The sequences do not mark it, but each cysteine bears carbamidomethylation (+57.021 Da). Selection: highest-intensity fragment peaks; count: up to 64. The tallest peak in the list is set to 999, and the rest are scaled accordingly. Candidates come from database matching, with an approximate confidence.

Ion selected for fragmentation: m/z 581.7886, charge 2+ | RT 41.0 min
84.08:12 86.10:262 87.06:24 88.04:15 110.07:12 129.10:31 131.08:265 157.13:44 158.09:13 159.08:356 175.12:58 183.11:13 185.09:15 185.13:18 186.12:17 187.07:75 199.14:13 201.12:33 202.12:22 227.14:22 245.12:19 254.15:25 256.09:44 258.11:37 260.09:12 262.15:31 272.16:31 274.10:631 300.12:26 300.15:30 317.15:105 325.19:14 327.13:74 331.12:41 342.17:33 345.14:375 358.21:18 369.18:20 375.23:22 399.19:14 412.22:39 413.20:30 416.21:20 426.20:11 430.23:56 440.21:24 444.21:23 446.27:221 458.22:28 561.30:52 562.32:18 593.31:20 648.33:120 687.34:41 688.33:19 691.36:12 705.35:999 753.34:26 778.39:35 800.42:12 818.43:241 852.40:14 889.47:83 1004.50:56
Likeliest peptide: SADAIGSDALSR (0.99)
Modifications: none | Theoretical neutral mass: 1161.5626 Da | Precursor mass error: +0.1 ppm | Explained intensity: 89% | Cleavages seen: 10 of 11
Annotation: {"imm. L/I": 86.10, "imm. D": 88.04, "a2": 131.08, "internal-AI-CO": 157.13, "y1-NH3": 158.09, "b2": 159.08, "y1": 175.12, "internal-LS-H2O": 183.11, "internal-AI": 185.13, "internal-AD": 187.07, "internal-LS": 201.12, "y2-NH3": 245.12, "internal-ALS-H2O": 254.15, "b3-H2O": 256.09, "internal-ADA": 258.11, "internal-GSD": 260.09, "y2": 262.15, "internal-ALS": 272.16, "b3": 274.10, "internal-DAI": 300.15, "a4": 317.15, "b4-H2O": 327.13, "internal-GSDA": 331.12, "b4": 345.14, "y3-NH3": 358.21, "y3": 375.23, "a5": 430.23, "b5-H2O": 440.21, "y4": 446.27, "b5": 458.22, "y5": 561.30, "y6": 648.33, "y7-H2O": 687.34, "y7": 705.35, "y8-H2O": 800.42, "y8": 818.43, "y9": 889.47, "y10": 1004.50}

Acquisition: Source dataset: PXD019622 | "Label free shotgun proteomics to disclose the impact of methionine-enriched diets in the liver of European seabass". Taxonomy: Dicentrarchus labrax. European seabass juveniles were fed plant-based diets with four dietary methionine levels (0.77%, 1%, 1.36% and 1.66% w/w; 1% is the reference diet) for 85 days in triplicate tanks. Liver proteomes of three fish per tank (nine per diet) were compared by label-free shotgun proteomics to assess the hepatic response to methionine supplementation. Recorded for this sample: material: liver; time: 85 days of feeding. The proteins underwent trypsin digestion. Acquisition was done on Q Exactive.